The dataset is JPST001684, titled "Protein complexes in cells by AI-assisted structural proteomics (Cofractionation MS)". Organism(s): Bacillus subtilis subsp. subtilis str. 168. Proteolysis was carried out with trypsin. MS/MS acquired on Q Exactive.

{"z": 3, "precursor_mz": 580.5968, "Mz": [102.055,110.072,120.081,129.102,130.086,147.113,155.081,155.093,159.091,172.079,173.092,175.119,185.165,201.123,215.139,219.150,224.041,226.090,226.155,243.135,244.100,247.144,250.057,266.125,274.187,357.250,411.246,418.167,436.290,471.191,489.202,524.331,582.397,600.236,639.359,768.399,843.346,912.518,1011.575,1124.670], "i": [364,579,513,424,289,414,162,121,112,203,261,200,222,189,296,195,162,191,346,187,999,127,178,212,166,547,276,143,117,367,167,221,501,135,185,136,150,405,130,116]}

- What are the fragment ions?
  175.12 -> y1+, 274.19 -> y2+, 411.25 -> y3+, 524.33 -> y4+, 639.36 -> y5+, 768.40 -> y6+, 266.13 -> b2+, 843.35 -> b6+, 102.06 -> imm. E, 110.07 -> imm. H, 120.08 -> imm. F, 159.09 -> imm. W

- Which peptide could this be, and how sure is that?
  1. HQWFEDEEDIHVR 0.99

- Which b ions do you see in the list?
  b2 and b6.

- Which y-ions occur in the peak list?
  y1, y2, y3, y4, y5 and y6.

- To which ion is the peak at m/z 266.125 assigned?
  At m/z 266.125: b2+, corresponding to the first 2 residues (HQ), charge 1+.

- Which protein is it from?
  Uncharacterized protein YtlQ (ytlQ, O34471), residues 81 to 93.